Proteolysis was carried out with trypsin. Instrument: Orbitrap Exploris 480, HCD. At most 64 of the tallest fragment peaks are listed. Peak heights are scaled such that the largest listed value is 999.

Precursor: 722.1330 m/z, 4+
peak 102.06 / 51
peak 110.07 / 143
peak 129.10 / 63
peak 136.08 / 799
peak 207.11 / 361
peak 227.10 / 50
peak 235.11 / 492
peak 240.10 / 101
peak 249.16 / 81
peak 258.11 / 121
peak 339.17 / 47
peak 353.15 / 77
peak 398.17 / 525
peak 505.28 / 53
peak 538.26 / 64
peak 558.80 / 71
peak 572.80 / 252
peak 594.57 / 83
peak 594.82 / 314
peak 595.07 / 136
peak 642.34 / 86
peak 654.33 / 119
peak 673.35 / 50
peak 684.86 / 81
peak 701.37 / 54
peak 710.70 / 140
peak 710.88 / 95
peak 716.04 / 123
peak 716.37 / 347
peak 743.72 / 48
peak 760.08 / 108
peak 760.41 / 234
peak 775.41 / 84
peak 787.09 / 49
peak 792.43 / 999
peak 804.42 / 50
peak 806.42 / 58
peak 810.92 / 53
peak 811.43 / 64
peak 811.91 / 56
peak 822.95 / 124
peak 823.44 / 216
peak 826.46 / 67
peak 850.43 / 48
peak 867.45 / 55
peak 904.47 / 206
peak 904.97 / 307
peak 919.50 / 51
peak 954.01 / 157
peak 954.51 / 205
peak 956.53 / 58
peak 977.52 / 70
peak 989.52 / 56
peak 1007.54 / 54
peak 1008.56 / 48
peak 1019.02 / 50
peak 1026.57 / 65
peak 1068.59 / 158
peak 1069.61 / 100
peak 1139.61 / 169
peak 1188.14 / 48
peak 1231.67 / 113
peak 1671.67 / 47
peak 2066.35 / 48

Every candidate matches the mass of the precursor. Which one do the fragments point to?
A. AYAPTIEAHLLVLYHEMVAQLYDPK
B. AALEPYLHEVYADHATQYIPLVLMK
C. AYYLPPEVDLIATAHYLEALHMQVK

C: AYYLPPEVDLIATAHYLEALHMQVK. Matches (b and y ions) = 1 for A, 0 for B and 15 for C.

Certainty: 99%
What each peak is: y21(3+) = 792.43 | immonium Y = 136.08 | b3 = 398.17 | b2 = 235.11 | a2 = 207.11 | y20(3+)+i = 760.41 | y20(2+) = 1139.61 | y9 = 1068.59 | immonium H = 110.07 | y10 = 1231.67 | y20(3+) = 760.08 | y5 = 642.34 | y11(2+) = 684.86 | y7 = 826.46 | y18(2+) = 1026.57 | int(PPEVD) = 538.26 | y1-H2O = 129.10 | y14(2+) = 806.42 | y4 = 505.28 | immonium E = 102.06 | y16(2+) = 919.50 | int(PE) = 227.10 | y21(2+) = 1188.14